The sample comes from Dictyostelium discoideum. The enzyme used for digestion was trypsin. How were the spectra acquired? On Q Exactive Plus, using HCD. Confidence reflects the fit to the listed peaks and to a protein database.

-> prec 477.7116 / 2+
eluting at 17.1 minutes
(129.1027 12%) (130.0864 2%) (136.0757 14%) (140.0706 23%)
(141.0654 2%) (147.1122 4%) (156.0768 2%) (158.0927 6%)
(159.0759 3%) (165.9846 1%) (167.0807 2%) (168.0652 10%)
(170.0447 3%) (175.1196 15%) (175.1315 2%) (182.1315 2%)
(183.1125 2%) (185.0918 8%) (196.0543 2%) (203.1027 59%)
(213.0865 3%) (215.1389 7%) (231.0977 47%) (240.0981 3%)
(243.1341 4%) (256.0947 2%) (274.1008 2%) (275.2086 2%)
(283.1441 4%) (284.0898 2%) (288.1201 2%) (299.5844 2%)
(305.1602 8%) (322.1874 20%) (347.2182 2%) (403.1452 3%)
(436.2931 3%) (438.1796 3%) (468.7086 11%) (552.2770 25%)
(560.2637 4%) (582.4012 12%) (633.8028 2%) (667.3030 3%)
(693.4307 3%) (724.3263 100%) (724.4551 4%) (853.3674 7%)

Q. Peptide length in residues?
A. Residues: 8.

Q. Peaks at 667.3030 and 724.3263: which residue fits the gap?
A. The match is glycine (G): gap 57.0233, residue mass 57.0215.

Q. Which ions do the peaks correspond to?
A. y1+ 175.1196; y2+ 322.1874; y4+ 552.2770; y5+ 667.3030; y6+ 724.3263; y7+ 853.3674; b2+ 231.0977; b3+ 288.1201; b4+ 403.1452; y1-NH3+ 158.0927; y2-NH3+ 305.1602; b2-H2O+ 213.0865; a2+ 203.1027; prec-H2O++ 468.7086; int GDT-H2O 256.0947; int GDT 274.1008

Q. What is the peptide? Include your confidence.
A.
#1 TEGDTEFR: 99%

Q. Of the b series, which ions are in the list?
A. b2, b3 and b4.

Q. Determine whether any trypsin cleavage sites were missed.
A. Missed sites: 0.

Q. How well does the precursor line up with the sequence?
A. A theoretical m/z of 477.7118 puts the error at -0.4 ppm.